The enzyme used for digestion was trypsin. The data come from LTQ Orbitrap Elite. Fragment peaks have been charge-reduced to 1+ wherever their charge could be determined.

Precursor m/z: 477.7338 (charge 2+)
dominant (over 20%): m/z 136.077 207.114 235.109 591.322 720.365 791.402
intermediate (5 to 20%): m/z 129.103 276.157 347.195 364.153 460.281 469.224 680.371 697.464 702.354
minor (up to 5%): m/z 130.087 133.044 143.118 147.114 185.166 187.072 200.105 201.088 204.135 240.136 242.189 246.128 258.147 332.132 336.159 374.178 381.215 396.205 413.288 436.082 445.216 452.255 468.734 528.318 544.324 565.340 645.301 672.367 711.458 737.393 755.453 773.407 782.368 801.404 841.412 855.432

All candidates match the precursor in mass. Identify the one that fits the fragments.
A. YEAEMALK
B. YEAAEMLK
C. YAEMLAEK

C, that is, YAEMLAEK.

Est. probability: 99%
Annotation: y1 = 147.114 | y2 = 276.157 | y3 = 347.195 | y4 = 460.281 | y5 = 591.322 | y6 = 720.365 | y7 = 791.402 | y7 2+ = 396.205 | b2 = 235.109 | b3 = 364.153 | y1-H2O = 129.103 | y1-NH3 = 130.087 | y2-H2O = 258.147 | y6-H2O = 702.354 | a2 = 207.114 | a3 = 336.159 | prec-H2O 2+ = 468.734 | prec-NH3 2+ = 469.224 | AE internal = 201.088 | AEM internal = 332.132 | EML internal = 374.178 | AEML internal = 445.216 | Imm-Y = 136.077